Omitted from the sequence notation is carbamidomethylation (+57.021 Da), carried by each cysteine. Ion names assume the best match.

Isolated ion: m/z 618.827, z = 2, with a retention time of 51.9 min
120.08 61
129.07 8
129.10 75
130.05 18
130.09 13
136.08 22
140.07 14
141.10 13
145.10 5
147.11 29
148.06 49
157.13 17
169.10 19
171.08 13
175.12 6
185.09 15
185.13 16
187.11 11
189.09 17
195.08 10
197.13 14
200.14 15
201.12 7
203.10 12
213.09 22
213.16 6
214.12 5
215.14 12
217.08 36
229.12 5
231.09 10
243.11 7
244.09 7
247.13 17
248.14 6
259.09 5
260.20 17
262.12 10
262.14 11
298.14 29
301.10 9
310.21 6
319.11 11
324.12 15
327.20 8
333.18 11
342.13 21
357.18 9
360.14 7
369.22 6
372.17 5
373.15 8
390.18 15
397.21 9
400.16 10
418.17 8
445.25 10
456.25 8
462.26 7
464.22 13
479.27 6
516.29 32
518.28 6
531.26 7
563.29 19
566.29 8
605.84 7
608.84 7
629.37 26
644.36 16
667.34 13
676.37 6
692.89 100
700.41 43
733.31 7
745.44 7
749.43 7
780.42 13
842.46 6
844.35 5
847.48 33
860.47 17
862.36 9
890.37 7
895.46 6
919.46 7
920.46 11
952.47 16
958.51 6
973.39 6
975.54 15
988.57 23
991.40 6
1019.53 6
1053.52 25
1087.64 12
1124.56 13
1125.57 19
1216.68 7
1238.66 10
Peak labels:
| m/z | ion |
|---|---|
| 445.25 | y4 |
| 516.29 | y5 |
| 629.37 | y6 |
| 700.41 | y7 |
| 847.48 | y8 |
| 975.54 | y9 |
| 262.12 | b2 |
| 390.18 | b3 |
| 129.07 | y1-H2O |
| 130.05 | y1-NH3 |
| 958.51 | y9-NH3 |
| 372.17 | b3-H2O |
| 373.15 | b3-NH3 |
| 120.08 | Imm-F |
ID: FNQFAIAAARQ (confidence 99%)
Calculated monoisotopic mass: 1235.6411 Da | Share of listed intensity explained: 20% | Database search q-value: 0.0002 | Taxon: Fervidobacterium pennivorans | Specificity: one end was not made by the enzyme

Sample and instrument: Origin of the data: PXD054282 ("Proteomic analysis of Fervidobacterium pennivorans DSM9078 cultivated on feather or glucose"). Sample from Fervidobacterium pennivorans DSM 9078. The sample: strain: DSM 9078; genome: CP003260. Proteolysis: trypsin. Note that the instrument was Orbitrap Exploris 480.